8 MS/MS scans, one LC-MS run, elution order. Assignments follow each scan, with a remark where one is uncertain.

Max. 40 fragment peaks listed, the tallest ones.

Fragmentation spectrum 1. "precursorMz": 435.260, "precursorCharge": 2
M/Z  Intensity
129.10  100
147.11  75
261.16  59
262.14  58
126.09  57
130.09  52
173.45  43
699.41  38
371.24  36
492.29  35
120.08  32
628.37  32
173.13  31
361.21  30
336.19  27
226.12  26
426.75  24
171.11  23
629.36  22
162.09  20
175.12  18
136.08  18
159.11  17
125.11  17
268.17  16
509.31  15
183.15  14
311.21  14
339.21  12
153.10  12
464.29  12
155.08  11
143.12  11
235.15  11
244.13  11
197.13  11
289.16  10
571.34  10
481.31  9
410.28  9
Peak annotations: 147.11 -> y1, 262.14 -> y2, 361.21 -> y3, 571.34 -> y5, 628.37 -> y6, 699.41 -> y7, 171.11 -> b1, 509.31 -> b5, 129.10 -> y1-H2O, 130.09 -> y1-NH3, 244.13 -> y2-H2O, 492.29 -> b5-NH3, 143.12 -> a1, 481.31 -> a5, 426.75 -> precursor-NH3^2+, 226.12 -> int. AGP, 268.17 -> int. GPI
Proposed peptide: [Acetyl]-KAGPIVDK 0.90
Formula: C39H68N10O12 | Share of listed intensity explained: 52% | Species: Fusobacterium nucleatum | Order not fixed by the main ion series: P4-I5

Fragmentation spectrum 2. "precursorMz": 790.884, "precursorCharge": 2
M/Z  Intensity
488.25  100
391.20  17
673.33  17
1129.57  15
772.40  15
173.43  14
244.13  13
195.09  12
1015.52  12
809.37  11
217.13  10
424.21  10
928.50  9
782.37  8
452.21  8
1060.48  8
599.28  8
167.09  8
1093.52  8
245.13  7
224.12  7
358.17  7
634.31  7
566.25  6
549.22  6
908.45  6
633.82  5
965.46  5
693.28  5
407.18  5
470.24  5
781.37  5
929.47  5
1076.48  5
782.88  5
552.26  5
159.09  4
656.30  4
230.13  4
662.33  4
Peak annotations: 244.13 -> y2, 391.20 -> y3, 488.25 -> y4, 673.33 -> y6, 772.40 -> y7, 928.50 -> y9, 1015.52 -> y10, 1129.57 -> y11, 633.82 -> y12^2+, 662.33 -> y13^2+, 452.21 -> b4, 566.25 -> b5, 809.37 -> b8, 908.45 -> b9, 965.46 -> b10, 1093.52 -> b11, 470.24 -> y4-H2O, 599.28 -> y5-NH3, 656.30 -> y6-NH3, 549.22 -> b5-NH3, 693.28 -> b7-NH3, 230.13 -> a2, 424.21 -> a4, 782.37 -> precursor-NH3^2+, 167.09 -> int. GH-CO, 195.09 -> int. GH, 217.13 -> int. PF-CO, 245.13 -> int. PF, 159.09 -> Imm-W
Proposed peptide: WAGHNSGVVGQPFN[Ammonia-loss]K 0.75

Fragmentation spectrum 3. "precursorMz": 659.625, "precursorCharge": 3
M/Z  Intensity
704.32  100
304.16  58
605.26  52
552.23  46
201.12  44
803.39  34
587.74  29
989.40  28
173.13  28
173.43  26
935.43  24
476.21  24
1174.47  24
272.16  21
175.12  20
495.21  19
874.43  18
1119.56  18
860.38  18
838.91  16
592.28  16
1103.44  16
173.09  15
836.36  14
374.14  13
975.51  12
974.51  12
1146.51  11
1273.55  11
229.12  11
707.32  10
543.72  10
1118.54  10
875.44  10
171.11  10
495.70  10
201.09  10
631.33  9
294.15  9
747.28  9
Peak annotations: 175.12 -> y1, 304.16 -> y2, 476.21 -> y4, 605.26 -> y5, 704.32 -> y6, 803.39 -> y7, 874.43 -> y8, 201.09 -> b2, 747.28 -> b6, 374.14 -> b6^2+, 989.40 -> b8, 495.21 -> b8^2+, 1103.44 -> b9, 552.23 -> b9^2+, 1174.47 -> b10, 587.74 -> b10^2+, 1273.55 -> b11, 173.09 -> a2, 171.11 -> int. AV, 201.12 -> int. DL-CO, 229.12 -> int. DL
Proposed peptide: [Delta:H(2)C(2)]-SSDC[Carbamidomethyl]RDLENAVVEGDER 0.80

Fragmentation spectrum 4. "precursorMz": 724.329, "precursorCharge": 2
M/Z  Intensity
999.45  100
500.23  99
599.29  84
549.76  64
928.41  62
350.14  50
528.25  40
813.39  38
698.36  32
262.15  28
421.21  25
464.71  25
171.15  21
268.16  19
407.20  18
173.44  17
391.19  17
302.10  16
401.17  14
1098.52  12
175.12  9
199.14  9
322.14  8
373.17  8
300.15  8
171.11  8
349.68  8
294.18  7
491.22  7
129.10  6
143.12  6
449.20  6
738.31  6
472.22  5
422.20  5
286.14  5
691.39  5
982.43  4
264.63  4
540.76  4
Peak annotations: 175.12 -> y1, 262.15 -> y2, 391.19 -> y3, 528.25 -> y4, 599.29 -> y5, 698.36 -> y6, 349.68 -> y6^2+, 813.39 -> y7, 407.20 -> y7^2+, 928.41 -> y8, 464.71 -> y8^2+, 999.45 -> y9, 500.23 -> y9^2+, 1098.52 -> y10, 549.76 -> y10^2+, 350.14 -> b3, 449.20 -> b4, 982.43 -> y9-NH3, 491.22 -> y9-H2O^2+, 540.76 -> y10-H2O^2+, 322.14 -> a3, 143.12 -> int. VA-CO, 171.11 -> int. VA, 171.15 -> int. VV-CO, 199.14 -> int. VV, 286.14 -> int. VAD, 302.10 -> int. ADD, 401.17 -> int. VADD
Proposed peptide: VC[Trioxidation]VVADDVAHESR 0.85
Formula: C57H94N18O24S | Share of listed intensity explained: 87% | Species: Fusobacterium nucleatum | Order not fixed by the main ion series: V1-V3

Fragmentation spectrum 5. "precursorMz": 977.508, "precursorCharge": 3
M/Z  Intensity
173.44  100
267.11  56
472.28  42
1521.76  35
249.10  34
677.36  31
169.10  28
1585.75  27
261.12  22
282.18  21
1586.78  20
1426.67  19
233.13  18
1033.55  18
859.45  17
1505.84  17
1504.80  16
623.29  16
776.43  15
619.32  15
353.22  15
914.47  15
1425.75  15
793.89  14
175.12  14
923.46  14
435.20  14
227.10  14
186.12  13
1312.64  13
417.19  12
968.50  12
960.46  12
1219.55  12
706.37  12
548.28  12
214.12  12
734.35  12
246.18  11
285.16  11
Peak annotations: 246.18 -> y2, 472.28 -> y4, 1504.80 -> y13, 623.29 -> b7, 1312.64 -> b13, 734.35 -> b8-NH3
Proposed peptide: SGGHQGVKADDLFIPEHQLESIVPEVK via the M+1 peak 0.30; or SGGHQGVKADDLFLPEHQLESIVPEVK via the M+1 peak 0.30
I/L variants: identical fragment masses.

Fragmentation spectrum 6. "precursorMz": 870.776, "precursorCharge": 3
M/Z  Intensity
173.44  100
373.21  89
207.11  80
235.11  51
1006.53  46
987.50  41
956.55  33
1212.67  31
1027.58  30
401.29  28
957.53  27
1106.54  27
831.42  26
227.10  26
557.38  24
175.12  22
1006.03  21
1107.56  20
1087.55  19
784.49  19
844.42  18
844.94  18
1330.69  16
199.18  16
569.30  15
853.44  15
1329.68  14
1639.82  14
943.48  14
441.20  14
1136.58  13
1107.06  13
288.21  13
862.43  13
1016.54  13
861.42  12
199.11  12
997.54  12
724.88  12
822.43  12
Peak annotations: 373.21 -> y3, 831.42 -> y7, 1016.54 -> y9, 1087.55 -> y10, 1329.68 -> y12, 1006.03 -> y18^2+, 235.11 -> b2, 997.54 -> y18-NH3^2+, 207.11 -> a2, 1006.53 -> y18^2+ M+1, 1330.69 -> y12 M+1
Proposed peptide: SFYSNPEVDKLLEAGKTELDPEK via the M+1 peak 0.80; or SFYSN[Deamidated]PEVDKLLEAGKTELDPEK 0.05
Deamidation and a 13C precursor both add about 1 Da.
Species: Fusobacterium nucleatum

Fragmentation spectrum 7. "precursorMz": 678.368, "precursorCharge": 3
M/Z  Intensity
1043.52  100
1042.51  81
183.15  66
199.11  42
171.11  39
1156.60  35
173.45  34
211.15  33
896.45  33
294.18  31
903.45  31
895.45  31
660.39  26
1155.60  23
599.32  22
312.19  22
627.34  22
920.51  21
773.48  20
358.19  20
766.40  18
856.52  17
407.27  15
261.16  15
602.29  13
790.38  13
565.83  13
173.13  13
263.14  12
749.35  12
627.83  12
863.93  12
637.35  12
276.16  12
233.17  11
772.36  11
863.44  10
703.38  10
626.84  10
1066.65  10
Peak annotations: 660.39 -> y6, 773.48 -> y7, 920.51 -> y8, 565.83 -> y10^2+, 903.45 -> b9, 856.52 -> y8-CH4SO, 1066.65 -> y10-CH4SO, 772.36 -> b8-H2O
Proposed peptide: VDGSKN[Deamidated]STLPIM[Oxidation]IATLVEK 0.60

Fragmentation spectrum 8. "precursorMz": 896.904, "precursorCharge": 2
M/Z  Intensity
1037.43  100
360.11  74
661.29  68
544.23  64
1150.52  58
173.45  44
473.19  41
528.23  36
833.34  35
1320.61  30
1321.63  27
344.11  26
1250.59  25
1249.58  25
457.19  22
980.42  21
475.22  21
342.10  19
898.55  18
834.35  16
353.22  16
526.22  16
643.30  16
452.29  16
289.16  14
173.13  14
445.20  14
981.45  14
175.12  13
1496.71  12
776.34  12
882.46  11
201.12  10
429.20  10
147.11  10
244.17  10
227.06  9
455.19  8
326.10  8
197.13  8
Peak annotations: 175.12 -> y1, 289.16 -> y2, 475.22 -> y4, 661.29 -> y6, 833.34 -> y8, 980.42 -> y9, 1037.43 -> y10, 1150.52 -> y11, 1249.58 -> y12, 1320.61 -> y13, 360.11 -> b3, 473.19 -> b4, 544.23 -> b5, 643.30 -> b6, 227.06 -> b2-H2O, 342.10 -> b3-H2O, 526.22 -> b5-H2O, 1250.59 -> y12 M+1
Proposed peptide: [Acetyl]-DSDIAVLGFGDGEGENR 0.80

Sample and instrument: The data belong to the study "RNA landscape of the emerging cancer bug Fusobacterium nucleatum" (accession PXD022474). The sample derives from Fusobacterium nucleatum subsp. nucleatum ATCC 23726. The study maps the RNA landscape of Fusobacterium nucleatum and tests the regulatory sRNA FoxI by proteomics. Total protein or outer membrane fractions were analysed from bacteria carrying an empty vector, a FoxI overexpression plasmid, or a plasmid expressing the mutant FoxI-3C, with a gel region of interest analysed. Digest: trypsin. Mass spectrometer Orbitrap Fusion, fragmentation HCD.